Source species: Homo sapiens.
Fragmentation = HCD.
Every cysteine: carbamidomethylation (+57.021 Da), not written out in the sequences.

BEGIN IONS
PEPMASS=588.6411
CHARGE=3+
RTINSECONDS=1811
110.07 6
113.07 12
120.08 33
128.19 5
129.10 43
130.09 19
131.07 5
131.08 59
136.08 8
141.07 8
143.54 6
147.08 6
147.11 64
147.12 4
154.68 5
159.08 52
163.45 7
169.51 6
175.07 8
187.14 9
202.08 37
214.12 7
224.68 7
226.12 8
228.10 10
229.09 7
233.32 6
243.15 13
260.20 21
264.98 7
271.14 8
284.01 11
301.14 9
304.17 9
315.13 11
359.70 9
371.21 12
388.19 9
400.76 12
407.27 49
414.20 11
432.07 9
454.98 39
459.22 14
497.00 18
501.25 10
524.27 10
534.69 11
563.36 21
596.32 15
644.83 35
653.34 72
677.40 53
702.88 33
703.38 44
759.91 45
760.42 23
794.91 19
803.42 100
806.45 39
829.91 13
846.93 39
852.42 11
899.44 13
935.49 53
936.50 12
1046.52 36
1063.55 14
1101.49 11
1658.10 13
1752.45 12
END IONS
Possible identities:
1. ASSNVNKQEENGVFIK (confident)
PTMs: none; Elemental formula: C75H122N22O27; Theoretical neutral mass: 1762.8850 Da; Precursor error: +9.3 ppm; Matched intensity: 74%; Backbone bonds with an ion: 14 of 15; Protein's organism: Homo sapiens
Assignments: 803.42 [y14++], 653.34 [y11++], 147.11 [y1], 131.08 [a2], 677.40 [y6], 935.49 [y8], 159.08 [b2], 407.27 [y3], 759.91 [y13++], 703.38 [y12++ iso1], 129.10 [y1-H2O], 846.93 [y15++], 806.45 [y7], 202.08 [internal SN], 1046.52 [y9-NH3], 644.83 [y11-NH3++], 702.88 [y12++], 120.08 [immonium F], 260.20 [y2], 563.36 [y5], 794.91 [y14-NH3++], 130.09 [y1-NH3], 596.32 [y10++], 1063.55 [y9], 459.22 [b5], 243.15 [internal NK], 371.21 [internal NKQ], 228.10 [b3-H2O], 304.17 [internal GVF], 175.07 [internal SS], 141.07 [b2-H2O], 271.14 [internal NGV], 214.12 [internal NV], 147.08 [internal SS-CO]